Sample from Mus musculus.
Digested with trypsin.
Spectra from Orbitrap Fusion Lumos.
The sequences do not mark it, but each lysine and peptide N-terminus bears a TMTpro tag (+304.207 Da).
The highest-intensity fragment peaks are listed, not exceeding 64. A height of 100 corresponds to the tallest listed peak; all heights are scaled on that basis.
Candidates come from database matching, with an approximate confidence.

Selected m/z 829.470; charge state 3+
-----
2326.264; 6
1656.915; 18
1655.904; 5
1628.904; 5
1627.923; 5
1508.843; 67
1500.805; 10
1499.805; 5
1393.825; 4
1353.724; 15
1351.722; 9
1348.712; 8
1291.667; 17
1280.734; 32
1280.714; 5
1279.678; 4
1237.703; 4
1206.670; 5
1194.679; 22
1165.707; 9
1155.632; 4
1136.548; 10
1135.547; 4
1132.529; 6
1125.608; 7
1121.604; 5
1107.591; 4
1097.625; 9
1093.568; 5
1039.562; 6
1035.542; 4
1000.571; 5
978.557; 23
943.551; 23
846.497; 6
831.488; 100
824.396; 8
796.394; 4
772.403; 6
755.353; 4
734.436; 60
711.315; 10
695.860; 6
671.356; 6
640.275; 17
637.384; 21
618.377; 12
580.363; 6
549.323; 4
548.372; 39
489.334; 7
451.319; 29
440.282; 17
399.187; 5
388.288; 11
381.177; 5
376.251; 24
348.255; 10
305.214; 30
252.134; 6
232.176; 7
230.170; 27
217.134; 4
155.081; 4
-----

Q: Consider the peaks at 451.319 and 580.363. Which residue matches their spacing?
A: They sit 129.044 apart, and that matches glutamate (E) (residue mass 129.043).

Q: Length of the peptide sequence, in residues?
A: The peptide has 14 residues.

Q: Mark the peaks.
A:
mz,ion
451.319,y1
580.363,y2
637.384,y3
734.436,y4
831.488,y5
978.557,y6
1206.670,y8
376.251,b1
489.334,b2
618.377,b3
1165.707,b5
1280.734,b6
1393.825,b7
1508.843,b8
1655.904,b9
348.255,a1
1627.923,a9
155.081,int(PG)
252.134,int(PPG)
381.177,int(PPGE)
305.214,tag ion

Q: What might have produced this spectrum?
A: ALEKDDLDFPPGEK 99%